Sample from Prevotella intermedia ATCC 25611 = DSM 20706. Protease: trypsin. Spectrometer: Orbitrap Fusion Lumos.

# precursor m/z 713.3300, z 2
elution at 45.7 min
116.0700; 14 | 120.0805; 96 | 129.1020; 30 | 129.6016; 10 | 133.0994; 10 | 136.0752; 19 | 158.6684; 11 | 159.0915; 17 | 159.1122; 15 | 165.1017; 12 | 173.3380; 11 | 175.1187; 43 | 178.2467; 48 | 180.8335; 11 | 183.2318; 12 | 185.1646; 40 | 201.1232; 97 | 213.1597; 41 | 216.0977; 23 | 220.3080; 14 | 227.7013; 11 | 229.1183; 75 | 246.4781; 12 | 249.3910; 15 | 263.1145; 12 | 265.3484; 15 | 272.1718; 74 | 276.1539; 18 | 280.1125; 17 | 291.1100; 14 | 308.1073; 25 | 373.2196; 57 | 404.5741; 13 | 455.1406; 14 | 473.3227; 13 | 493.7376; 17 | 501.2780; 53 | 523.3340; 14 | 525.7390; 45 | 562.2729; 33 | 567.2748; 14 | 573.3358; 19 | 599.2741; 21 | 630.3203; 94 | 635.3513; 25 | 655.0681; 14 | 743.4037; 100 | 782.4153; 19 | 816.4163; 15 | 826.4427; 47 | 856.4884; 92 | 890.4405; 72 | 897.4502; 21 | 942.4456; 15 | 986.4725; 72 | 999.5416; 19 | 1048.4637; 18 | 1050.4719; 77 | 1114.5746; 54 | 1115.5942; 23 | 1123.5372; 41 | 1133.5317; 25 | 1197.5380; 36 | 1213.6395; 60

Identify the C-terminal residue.
R = arginine.

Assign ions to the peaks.
175.12 [y1 +R], 272.17 [y2 +P], 373.22 [y3 +T], 501.28 [y4 +Q], 630.32 [y5 +E], 743.40 [y6 +L], 890.44 [y7 +M(+15.99)], 1050.47 [y8 +C(+57.02)], 525.74 [y8 2+], 1197.54 [y9 +F], 599.27 [y9 2+], 229.12 [b2 +DL], 826.44 [y7-CH4SO], 986.47 [y8-CH4SO], 493.74 [y8-CH4SO 2+], 567.27 [y9-CH4SO 2+], 201.12 [a2], 280.11 [FC(+57.02)-CO internal], 308.11 [FC(+57.02) internal], 455.14 [FC(+57.02)M(+15.99) internal], 120.08 [F immonium]

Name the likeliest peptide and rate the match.
DLFC(+57.02)M(+15.99)LEQTPR (secure, 99%)

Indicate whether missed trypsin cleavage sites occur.
There are none.

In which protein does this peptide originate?
GNAT family N-acetyltransferase (CTM53_11905, A0AAJ3RQZ7), residues 27 to 37; it is shared, with other genes numbering 12.

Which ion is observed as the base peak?
What appears at m/z 743.4037 is y6, namely the last 6 residues (LEQTPR), charge 1+.

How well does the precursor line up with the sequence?
Taking 713.3287 as the calculated m/z, the error equals +1.8 ppm.